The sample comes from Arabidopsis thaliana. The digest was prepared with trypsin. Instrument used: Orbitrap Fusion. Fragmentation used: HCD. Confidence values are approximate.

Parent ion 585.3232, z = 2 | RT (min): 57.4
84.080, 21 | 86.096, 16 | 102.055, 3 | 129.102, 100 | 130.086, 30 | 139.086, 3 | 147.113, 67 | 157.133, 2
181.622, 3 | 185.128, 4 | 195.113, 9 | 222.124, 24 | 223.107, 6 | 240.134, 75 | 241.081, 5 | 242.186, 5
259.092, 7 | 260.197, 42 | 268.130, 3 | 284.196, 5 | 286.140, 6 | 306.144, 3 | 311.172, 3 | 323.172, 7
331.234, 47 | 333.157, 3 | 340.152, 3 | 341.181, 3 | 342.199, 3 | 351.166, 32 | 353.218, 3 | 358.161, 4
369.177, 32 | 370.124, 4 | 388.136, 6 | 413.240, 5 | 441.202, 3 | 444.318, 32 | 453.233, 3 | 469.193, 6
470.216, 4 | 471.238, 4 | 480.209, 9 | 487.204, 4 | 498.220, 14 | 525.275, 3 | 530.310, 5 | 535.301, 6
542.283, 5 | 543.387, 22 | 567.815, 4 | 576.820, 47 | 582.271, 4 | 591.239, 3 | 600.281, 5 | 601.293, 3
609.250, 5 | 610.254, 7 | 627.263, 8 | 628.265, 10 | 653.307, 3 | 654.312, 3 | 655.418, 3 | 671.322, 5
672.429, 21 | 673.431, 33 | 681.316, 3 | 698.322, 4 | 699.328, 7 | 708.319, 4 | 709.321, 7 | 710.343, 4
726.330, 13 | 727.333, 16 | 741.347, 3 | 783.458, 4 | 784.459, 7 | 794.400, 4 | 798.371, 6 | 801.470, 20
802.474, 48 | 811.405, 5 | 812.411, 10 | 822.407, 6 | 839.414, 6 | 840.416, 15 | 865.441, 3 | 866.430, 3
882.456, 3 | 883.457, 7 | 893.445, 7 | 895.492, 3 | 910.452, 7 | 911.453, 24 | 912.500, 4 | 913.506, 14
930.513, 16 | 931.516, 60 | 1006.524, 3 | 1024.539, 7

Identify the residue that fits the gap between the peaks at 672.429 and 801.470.
The observed gap, 129.041, agrees with the residue mass of glutamate (E), 129.043.

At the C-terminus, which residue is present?
K = lysine.

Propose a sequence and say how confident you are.
#1 (-17.03)-QKEEEVLALK (very strong, 99%)

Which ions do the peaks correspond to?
[(147.11, "y1"), (260.20, "y2"), (331.23, "y3"), (444.32, "y4"), (543.39, "y5"), (672.43, "y6"), (801.47, "y7"), (930.51, "y8"), (240.13, "b2"), (369.18, "b3"), (498.22, "b4"), (627.26, "b5"), (726.33, "b6"), (839.41, "b7"), (910.45, "b8"), (129.10, "y1-H2O"), (130.09, "y1-NH3"), (242.19, "y2-H2O"), (783.46, "y7-H2O"), (912.50, "y8-H2O"), (222.12, "b2-H2O"), (223.11, "b2-NH3"), (351.17, "b3-H2O"), (480.21, "b4-H2O"), (609.25, "b5-H2O"), (708.32, "b6-H2O"), (341.18, "a3"), (882.46, "a8"), (157.13, "int. LA-CO"), (185.13, "int. LA"), (241.08, "int. EE-H2O"), (259.09, "int. EE"), (284.20, "int. VLA"), (340.15, "int. EEV-H2O"), (358.16, "int. EEV"), (370.12, "int. EEE-H2O"), (388.14, "int. EEE"), (413.24, "int. EVLA"), (487.20, "int. EEEV"), (84.08, "imm. K-NH3"), (86.10, "imm. L/I"), (102.06, "imm. E")]